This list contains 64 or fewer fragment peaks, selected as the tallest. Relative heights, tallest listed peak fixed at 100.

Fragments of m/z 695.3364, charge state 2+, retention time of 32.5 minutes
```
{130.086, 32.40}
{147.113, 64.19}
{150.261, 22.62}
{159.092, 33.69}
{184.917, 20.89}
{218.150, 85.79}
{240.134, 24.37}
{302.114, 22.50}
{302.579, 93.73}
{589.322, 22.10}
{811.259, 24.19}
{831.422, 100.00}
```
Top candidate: WDEKNQEEIAK
How sure: 99%
Other contenders: none
Error: +0.7 ppm
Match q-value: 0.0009
Source protein: Tripeptidyl-peptidase 2 (KK1_007482, A0A151U676)
Residues: 162-172
Taxon: Cajanus cajan
Neutral mass: 1388.658 Da
Explained peaks:
147.11: y1
218.15: y2
589.32: y5
831.42: y7
302.11: b2
130.09: y1-NH3
159.09: imm W

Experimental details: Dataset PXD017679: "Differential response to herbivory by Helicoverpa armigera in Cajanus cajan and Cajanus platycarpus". Sample from Cajanus cajan. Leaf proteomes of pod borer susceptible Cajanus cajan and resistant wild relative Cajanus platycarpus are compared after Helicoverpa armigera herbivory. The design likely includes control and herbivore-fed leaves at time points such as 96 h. Experimental condition: material: leaf. Proteolysis was carried out with trypsin. Run on Q Exactive HF.